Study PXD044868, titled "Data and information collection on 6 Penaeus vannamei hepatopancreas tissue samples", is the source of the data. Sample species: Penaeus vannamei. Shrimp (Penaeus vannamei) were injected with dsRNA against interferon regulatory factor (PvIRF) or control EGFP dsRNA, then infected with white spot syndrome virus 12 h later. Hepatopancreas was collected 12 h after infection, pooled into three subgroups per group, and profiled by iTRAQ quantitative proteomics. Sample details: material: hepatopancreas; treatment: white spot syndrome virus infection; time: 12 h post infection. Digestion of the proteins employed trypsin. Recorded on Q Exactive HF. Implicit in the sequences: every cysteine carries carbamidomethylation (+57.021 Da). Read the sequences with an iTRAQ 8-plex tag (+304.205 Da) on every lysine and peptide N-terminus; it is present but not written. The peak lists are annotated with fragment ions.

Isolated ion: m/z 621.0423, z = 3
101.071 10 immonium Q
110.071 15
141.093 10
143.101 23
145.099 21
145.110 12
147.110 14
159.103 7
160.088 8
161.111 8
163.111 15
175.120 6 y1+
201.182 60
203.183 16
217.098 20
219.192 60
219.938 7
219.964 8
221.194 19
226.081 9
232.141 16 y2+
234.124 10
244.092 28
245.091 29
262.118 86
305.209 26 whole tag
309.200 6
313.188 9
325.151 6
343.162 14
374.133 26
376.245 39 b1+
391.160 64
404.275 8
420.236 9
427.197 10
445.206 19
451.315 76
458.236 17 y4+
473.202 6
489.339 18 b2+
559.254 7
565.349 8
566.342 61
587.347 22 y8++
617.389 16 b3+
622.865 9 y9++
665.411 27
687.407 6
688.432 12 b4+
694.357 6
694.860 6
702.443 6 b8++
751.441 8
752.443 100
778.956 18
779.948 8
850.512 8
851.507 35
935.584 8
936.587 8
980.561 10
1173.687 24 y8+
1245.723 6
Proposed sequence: AIQAPVSKPEGR (strong)
Backbone bonds with an ion: 7 of 11
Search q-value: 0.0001
Taxon: Penaeus vannamei
Measured neutral mass: 1860.105 Da
Cleavage: one end was not made by the enzyme
Stretches of unproven order: P5-K8, P9-E10